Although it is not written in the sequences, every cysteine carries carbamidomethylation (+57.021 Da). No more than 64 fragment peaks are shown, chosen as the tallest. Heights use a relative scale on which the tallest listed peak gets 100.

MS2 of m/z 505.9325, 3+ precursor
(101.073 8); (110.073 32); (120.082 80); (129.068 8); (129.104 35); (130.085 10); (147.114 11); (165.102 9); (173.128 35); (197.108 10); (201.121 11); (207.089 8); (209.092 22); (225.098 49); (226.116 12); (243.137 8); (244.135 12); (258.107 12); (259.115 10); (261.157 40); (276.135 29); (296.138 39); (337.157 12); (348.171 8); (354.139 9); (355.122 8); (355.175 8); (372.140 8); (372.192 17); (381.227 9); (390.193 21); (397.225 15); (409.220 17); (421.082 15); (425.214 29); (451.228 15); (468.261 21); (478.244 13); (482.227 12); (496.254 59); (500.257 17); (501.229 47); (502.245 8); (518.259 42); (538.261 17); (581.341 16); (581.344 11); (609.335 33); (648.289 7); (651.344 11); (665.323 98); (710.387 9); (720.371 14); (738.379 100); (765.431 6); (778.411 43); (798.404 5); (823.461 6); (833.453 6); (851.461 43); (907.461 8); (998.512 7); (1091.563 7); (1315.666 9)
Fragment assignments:
mz,ion
147.114,y1 +K
261.157,y2 +N
390.193,y3 +E
518.259,y4 +Q
665.323,y5 +F
778.411,y6 +I
907.461,y7 +E
1091.563,y9 +AL
1315.666,y11 +SH
201.121,b2 +SL
425.214,b4 +SH
496.254,b5 +A
609.335,b6 +L
738.379,b7 +E
851.461,b8 +I
998.512,b9 +F
129.104,y1-18
130.085,y1-17
372.192,y3-18
501.229,y4-17
648.289,y5-17
478.244,b5-18
720.371,b7-18
833.453,b8-18
173.128,a2
581.341,a6
710.387,a7
500.257,prec-17^3+
207.089,int. SH-18
225.098,int. SH
258.107,int. QE
276.135,int. FQ
409.220,int. LSHA
451.228,int. HALE
110.073,imm. H
120.082,imm. F
Proposed peptide: SLSHALEIFQENK
Estimated confidence: 0.99
PTMs: none
Formula: C67H106N18O22
Cleavages seen: 10 of 12
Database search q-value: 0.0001
Residues whose order the peaks leave open: S1-L2, S3-H4

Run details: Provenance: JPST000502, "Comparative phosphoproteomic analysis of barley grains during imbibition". Sample conditions: organism: Hordeum vulgare; strain: Golden Promise; material: embryo; extract: phosphopeptide enrichment (HAMMOC, titania). Digestion was done with trypsin. Run on TripleTOF 5600.